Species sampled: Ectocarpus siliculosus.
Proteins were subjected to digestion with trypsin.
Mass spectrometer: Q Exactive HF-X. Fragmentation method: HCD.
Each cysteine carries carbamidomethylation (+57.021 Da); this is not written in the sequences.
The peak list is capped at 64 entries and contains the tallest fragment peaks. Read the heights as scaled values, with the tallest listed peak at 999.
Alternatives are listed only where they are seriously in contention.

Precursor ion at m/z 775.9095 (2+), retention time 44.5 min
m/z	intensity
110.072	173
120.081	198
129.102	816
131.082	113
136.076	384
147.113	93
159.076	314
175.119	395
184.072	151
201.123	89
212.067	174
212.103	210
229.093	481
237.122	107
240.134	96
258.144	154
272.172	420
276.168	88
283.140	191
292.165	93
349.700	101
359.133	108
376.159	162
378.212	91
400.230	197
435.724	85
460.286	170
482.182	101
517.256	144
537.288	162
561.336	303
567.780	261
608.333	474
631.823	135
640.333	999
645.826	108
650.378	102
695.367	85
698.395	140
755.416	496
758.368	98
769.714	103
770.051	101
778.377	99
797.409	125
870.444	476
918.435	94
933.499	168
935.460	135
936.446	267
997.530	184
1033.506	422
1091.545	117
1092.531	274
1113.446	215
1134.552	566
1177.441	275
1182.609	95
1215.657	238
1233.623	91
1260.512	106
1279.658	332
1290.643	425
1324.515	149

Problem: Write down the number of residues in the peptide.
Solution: Number of residues: 14.

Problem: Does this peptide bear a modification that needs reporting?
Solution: Yes. The peptide carries the following: oxidation on M9.

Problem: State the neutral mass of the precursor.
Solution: The expression (m/z − 1.00728) × 2 evaluates to 1549.804 Da.

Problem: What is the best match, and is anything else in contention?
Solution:
1. SALPNASIM[Oxidation]LHQPR [almost certain, 99%]

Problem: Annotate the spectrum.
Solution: b12(2+) 640.333; b11-NH3 1134.552; y2 272.172; y1 175.119; b12 1279.658; b2 159.076; b11-NH3(2+) 567.780; y11-CH4SO 1215.657; y3 400.230; PNA internal 283.140; y8 997.530; immonium H 110.072; y4 537.288; b12-NH3(2+) 631.823; y6 797.409; a2 131.082; y5 650.378; y10 1182.609
Further peaks fit a co-eluting peptide: KYSQGNVSAVGVTYDGHTALTR [z=3] - y2 276.168; b2 292.165; y4 460.286; y5 561.336; y6 698.395; y7 755.416; y8 870.444; b9 935.460; y9 1033.506; b11 1091.545; y11 1233.623; y12 1290.643